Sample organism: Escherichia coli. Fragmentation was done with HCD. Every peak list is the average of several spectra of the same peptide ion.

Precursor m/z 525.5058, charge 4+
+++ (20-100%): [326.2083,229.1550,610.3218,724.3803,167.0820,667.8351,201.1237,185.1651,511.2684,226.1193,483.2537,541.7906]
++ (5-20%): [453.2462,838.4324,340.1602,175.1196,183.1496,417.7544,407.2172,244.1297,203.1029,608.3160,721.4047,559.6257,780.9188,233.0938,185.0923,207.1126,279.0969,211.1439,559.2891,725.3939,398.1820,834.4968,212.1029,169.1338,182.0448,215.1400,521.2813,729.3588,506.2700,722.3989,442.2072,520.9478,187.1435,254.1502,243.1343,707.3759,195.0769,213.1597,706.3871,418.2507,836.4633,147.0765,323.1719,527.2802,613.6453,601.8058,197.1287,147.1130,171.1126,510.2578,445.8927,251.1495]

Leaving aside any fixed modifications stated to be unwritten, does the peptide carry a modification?
No, none.

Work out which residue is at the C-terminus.
R = arginine.

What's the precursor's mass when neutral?
2097.994 Da = 4 × (m/z − 1.00728).

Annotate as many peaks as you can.
* 175.1196 = y1
* 506.2700 = y7++
* 541.7906 = y8++
* 610.3218 = y9++
* 407.2172 = y9+++
* 667.8351 = y10++
* 724.3803 = y11++
* 483.2537 = y11+++
* 780.9188 = y12++
* 520.9478 = y12+++
* 838.4324 = y13++
* 559.2891 = y13+++
* 613.6453 = y14+++
* 601.8058 = y9-NH3++
* 233.0938 = a2
* 521.2813 = y12+++ M+1
* 559.6257 = y13+++ M+1

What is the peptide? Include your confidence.
EMYDILDHAYQREFLR
Match confidence: very strong

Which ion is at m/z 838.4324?
The m/z 838.4324 peak is y13++, meaning the last 13 residues (DILDHAYQREFLR), charge 2+.

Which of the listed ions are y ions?
y1, y7, y8, y9, y10, y11, y12, y13 and y14.